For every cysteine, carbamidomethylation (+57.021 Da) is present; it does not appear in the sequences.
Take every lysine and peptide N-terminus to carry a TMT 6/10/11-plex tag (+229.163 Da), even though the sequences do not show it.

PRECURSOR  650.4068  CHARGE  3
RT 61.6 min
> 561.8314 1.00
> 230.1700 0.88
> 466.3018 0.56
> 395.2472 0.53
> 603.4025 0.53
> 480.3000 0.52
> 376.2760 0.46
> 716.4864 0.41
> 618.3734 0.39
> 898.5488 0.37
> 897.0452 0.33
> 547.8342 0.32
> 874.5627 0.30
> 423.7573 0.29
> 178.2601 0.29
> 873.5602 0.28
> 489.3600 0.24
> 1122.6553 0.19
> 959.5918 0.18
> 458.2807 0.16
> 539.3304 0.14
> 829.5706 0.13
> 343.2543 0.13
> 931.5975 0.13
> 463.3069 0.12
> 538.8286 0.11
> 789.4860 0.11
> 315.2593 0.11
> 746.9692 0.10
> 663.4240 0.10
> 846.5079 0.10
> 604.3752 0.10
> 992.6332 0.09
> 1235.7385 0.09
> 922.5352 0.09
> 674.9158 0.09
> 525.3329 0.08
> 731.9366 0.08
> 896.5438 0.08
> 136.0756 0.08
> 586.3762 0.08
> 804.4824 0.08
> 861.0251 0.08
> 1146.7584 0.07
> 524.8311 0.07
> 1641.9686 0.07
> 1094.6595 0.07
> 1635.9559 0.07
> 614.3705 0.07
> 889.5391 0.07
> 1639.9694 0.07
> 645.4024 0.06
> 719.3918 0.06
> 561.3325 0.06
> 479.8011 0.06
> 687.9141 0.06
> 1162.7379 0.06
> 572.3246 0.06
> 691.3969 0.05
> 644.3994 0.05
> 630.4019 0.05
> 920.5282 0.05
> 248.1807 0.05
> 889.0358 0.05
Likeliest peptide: IDNFKPLSLSK, very likely
Chemical formula: C82[13C]12H156N17[15N]3O23; Calculated monoisotopic mass: 1948.1966 Da; Error: +1.0 ppm; Matched intensity: 26%; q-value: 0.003; From protein: Transmembrane protein 43 (Tmem43, G3GS14); Organism: Cricetulus griseus
Fragment ions: 230.1700 [cleaved tag], 376.2760 [y1], 874.5627 [y6 isotope], 873.5602 [y6], 458.2807 [b2], 539.3304 [b5^2 isotope], 343.2543 [b1], 463.3069 [y2], 538.8286 [b5^2], 315.2593 [a1], 663.4240 [y4], 719.3918 [b4], 572.3246 [b3], 691.3969 [a4], 644.3994 [precursor-H2O^3]

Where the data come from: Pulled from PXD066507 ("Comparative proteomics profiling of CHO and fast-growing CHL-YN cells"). Origin (species): Cricetulus griseus. Conditions of this sample: tmt channels: CHO-K1-IgG cells, CHL-YN-IgG cells, lung tissue (triplicates); fraction: 23. The digest was prepared with trypsin. Mass spectrometer Orbitrap Fusion Lumos, fragmentation HCD.